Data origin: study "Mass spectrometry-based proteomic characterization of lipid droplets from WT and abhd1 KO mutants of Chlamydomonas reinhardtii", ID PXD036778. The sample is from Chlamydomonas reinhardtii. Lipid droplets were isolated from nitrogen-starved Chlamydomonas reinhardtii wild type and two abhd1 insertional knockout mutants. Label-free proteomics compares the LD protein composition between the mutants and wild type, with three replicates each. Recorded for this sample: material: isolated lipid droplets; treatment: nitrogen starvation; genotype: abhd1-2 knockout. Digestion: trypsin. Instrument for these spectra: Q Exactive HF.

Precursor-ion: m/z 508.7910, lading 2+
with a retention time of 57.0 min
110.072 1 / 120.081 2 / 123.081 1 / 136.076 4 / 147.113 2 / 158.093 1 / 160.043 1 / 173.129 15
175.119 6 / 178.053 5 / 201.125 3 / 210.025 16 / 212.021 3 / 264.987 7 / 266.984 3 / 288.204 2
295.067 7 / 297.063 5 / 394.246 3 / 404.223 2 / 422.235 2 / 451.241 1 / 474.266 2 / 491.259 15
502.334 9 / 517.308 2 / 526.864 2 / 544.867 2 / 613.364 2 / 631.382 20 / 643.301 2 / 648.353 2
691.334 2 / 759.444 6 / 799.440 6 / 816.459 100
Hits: {"SLGQETLLR": "very strong, 99%"}
Calculated mass: 1015.5662 Da; Mass error: +1.2 ppm; Bond coverage: 6 of 8; Protein: FAS1 domain-containing protein (CHLRE_17g745097v5, A0A2K3CS22); Taxon: Chlamydomonas reinhardtii; Measured neutral mass: 1015.567 Da
Peak identities: y1-NH3 = 158.093, a2 = 173.129, y1 = 175.119, b2 = 201.125, y2 = 288.204, y4 = 502.334, y5-H2O = 613.364, y5 = 631.382, y6 = 759.444, y7-NH3 = 799.440, y7 = 816.459